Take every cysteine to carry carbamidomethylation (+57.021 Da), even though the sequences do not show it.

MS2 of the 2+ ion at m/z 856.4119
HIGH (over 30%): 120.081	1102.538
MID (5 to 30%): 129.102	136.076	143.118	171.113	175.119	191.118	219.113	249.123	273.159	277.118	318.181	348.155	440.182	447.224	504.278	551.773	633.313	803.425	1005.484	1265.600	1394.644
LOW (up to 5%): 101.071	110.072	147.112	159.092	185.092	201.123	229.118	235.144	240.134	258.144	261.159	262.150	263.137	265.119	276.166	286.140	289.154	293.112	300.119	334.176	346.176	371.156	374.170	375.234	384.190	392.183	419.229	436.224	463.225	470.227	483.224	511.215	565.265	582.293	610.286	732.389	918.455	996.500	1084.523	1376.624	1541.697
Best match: VAFEYPSDAVEEVTR - high
Elemental formula: C76H114N18O27
Monoisotopic mass: 1710.8101 Da
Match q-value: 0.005
Measured neutral mass: 1710.809 Da
Termini: one end was not made by the enzyme
Residues whose order the peaks leave open: V1-A2, V10-E11
What each peak is:
175.119 → y1 +R
276.166 → y2 +T
375.234 → y3 +V
504.278 → y4 +E
732.389 → y6 +VE
803.425 → y7 +A
918.455 → y8 +D
1005.484 → y9 +S
1102.538 → y10 +P
551.773 → y10++
1265.600 → y11 +Y
1394.644 → y12 +E
171.113 → b2 +VA
318.181 → b3 +F
447.224 → b4 +E
610.286 → b5 +Y
1084.523 → y10-H2O
1376.624 → y12-H2O
143.118 → a2
419.229 → a4
582.293 → a5
185.092 → internal-PS
191.118 → internal-AF-CO
201.123 → internal-VT
219.113 → internal-AF
229.118 → internal-VE
249.123 → internal-FE-CO
265.119 → internal-EY-CO
277.118 → internal-FE
286.140 → internal-DAV
293.112 → internal-EY
300.119 → internal-PSD
348.155 → internal-AFE
371.156 → internal-PSDA
440.182 → internal-FEY
470.227 → internal-PSDAV
511.215 → internal-AFEY
120.081 → immonium F
136.076 → immonium Y

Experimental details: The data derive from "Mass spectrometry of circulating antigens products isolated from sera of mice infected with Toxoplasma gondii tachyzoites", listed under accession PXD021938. Serum collected 60 h post-infection was depleted of antibodies with Protein G agarose, immunoprecipitated with anti-ESA mouse serum on Protein G beads, separated by 10% SDS-PAGE, and analysed by LC-MS/MS on a Q Exactive HF. Sample details: organism: Mus musculus infected with Toxoplasma gondii; material: serum; treatment: infection with T. gondii RH tachyzoites; time: 60 h post-infection; extract: immunoprecipitation with anti-ESA mouse serum, SDS-PAGE. Proteolysis was carried out with trypsin. The instrument in this experiment was Q Exactive HF.